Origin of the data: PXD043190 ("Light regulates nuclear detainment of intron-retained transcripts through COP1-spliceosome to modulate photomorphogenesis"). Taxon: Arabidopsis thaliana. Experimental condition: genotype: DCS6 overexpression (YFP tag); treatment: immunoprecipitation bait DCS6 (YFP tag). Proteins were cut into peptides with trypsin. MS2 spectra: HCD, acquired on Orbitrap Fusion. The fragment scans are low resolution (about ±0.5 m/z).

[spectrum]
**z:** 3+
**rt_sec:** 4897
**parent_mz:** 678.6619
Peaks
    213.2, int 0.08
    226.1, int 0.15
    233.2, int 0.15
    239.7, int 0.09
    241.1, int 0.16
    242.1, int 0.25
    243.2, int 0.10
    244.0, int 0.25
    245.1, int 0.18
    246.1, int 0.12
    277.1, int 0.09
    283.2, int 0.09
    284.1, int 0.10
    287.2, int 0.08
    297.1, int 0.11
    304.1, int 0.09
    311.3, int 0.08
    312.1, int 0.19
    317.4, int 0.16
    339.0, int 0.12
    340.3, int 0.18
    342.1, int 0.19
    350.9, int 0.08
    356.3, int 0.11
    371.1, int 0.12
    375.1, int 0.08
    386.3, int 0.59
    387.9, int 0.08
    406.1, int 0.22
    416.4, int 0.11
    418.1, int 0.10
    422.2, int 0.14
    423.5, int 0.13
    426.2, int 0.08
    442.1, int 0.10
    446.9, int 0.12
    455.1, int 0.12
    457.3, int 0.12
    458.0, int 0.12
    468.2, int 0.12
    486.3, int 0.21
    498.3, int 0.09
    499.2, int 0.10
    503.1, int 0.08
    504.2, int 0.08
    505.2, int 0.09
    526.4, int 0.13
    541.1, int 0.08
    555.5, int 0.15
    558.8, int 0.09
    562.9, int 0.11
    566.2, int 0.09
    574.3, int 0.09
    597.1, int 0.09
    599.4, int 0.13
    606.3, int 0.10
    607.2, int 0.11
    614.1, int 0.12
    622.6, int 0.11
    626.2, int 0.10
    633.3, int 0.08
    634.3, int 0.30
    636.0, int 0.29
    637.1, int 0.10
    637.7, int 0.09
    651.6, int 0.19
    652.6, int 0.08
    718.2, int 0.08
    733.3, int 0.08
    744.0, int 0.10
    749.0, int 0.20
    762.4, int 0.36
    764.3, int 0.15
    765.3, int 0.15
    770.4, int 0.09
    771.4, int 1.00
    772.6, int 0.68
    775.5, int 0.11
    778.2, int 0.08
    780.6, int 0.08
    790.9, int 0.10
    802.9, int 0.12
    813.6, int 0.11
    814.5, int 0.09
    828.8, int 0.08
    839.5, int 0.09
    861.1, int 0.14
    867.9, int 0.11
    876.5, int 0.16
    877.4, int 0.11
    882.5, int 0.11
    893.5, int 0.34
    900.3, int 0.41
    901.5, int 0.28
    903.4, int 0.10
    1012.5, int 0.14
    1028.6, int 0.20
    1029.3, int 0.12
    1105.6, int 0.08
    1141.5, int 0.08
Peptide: ENLFEEMLQEPDEIAVK
Reliability: almost certain
Mass error: -1.2 ppm; Intensity explained: 29%; Neutral mass: 2032.964 Da; Order not shown by the fragments: E1-N2, F4-E5, P11-E13, A15-K17
What each peak is:
- 226.1: b2-H2O
- 244.0: b2
- 317.4: y3
- 386.3: y7 2+
- 486.3: b4-H2O
- 633.3: b5
- 762.4: b6
- 771.4: y7
- 802.9: b13 2+
- 839.5: y14 2+
- 893.5: b7
- 900.3: y8
- 901.5: y8 M+1
- 1028.6: y9
- 1141.5: y10